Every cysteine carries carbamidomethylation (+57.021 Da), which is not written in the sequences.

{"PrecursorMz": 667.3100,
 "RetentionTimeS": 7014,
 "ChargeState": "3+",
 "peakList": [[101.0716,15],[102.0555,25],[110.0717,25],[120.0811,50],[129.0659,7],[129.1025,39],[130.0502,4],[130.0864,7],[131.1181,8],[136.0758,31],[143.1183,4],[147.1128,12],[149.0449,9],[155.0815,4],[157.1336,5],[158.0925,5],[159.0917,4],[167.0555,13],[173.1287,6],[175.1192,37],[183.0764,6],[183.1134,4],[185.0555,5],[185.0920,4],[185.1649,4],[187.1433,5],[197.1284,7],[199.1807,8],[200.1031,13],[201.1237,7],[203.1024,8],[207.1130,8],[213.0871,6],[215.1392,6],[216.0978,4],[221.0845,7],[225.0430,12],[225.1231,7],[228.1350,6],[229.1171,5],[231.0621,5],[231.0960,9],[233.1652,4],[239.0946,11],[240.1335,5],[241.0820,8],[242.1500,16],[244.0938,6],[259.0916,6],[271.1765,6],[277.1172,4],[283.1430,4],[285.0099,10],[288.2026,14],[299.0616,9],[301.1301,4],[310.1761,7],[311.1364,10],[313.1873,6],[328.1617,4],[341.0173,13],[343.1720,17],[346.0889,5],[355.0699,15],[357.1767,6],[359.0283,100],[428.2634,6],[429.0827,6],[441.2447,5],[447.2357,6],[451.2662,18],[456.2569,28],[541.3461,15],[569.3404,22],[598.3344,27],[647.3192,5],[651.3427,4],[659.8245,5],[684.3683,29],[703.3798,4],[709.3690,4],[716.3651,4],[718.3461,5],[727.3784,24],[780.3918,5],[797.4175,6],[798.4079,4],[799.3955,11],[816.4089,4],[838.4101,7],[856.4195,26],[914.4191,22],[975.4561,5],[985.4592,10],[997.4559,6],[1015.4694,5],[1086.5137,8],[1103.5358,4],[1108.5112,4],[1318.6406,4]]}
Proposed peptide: RGEIIDN(deam)DTEEEFYLR
Estimated confidence: fairly high, 90%
Close rivals: none
Modified residues: deamidation on N7
Elemental formula: C86H130N22O33
Cleavages seen: 13 of 15
From protein: Beta-catenin-like protein 1 (CTNNBL1, Q8WYA6)
Stretches of unproven order: R1-E3
What each peak is:
- 175.1192: y1
- 288.2026: y2
- 451.2662: y3
- 598.3344: y4
- 727.3784: y5
- 856.4195: y6
- 985.4592: y7
- 1086.5137: y8
- 343.1720: b3
- 456.2569: b4
- 569.3404: b5
- 684.3683: b6
- 799.3955: b7
- 914.4191: b8
- 1015.4694: b9
- 158.0925: y1-NH3
- 271.1765: y2-NH3
- 709.3690: y5-H2O
- 838.4101: y6-H2O
- 997.4559: b9-H2O
- 428.2634: a4
- 541.3461: a5
- 346.0889: int(DN(deam)D)
- 102.0555: imm(E)
- 120.0811: imm(F)
- 136.0758: imm(Y)

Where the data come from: Taxonomy: Homo sapiens. Experimental condition: material: peripheral blood mononuclear cells; treatment: inflammatory stimulation plus dexamethasone; extract: nuclear proteins; method: Q Exactive LC-MS/MS. Enzyme used for proteolysis: trypsin. Frag. method: HCD.